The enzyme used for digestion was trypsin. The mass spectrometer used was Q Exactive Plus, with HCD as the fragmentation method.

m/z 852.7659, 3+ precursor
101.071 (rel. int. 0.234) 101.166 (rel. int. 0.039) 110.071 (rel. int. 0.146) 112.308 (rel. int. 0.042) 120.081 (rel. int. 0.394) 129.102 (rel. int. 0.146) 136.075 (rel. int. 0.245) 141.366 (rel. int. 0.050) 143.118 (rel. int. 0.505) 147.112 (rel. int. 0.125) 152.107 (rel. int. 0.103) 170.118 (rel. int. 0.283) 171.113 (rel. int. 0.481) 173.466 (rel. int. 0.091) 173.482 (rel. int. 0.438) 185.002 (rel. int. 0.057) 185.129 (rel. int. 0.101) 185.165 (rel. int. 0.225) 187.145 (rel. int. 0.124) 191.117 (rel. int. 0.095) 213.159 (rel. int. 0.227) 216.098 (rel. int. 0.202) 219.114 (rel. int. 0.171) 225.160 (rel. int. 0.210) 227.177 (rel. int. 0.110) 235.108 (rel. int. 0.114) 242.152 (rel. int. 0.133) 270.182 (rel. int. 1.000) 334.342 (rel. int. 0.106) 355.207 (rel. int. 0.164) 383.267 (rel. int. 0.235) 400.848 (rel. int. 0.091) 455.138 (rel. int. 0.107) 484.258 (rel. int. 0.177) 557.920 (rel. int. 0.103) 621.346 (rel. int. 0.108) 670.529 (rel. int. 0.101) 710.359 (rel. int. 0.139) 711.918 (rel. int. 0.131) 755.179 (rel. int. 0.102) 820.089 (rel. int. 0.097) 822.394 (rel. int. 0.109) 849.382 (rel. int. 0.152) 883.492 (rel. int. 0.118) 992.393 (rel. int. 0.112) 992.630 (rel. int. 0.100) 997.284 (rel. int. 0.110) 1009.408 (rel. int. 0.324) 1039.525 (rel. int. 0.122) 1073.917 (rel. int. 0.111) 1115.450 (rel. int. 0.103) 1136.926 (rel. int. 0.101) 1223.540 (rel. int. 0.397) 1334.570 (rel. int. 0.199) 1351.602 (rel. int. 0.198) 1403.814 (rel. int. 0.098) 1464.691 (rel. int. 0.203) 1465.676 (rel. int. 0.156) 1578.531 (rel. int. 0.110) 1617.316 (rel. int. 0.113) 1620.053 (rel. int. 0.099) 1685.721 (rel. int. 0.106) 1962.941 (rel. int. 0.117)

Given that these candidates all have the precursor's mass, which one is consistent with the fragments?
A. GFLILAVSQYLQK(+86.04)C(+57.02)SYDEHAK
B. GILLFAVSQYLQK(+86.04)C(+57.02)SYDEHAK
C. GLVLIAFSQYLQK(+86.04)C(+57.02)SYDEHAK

GLVLIAFSQYLQK(+86.04)C(+57.02)SYDEHAK, labeled C.

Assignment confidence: 0.90
Peaks accounted for: 101.071 immonium Q | 110.071 immonium H | 120.081 immonium F | 129.102 y1-H2O | 136.075 immonium Y | 143.118 a2 | 147.112 y1 | 171.113 b2 | 185.129 internal IA | 185.165 internal LV-CO | 191.117 internal AF-CO | 213.159 internal LV | 216.098 internal SQ | 219.114 internal AF | 227.177 internal LI | 235.108 internal FS | 242.152 internal LQ | 270.182 b3 | 355.207 y3 | 383.267 b4 | 484.258 y4 | 849.382 y7 | 992.393 y8-NH3 | 1009.408 y8 | 1223.540 y9 | 1334.570 y10-NH3 | 1351.602 y10 | 1464.691 y11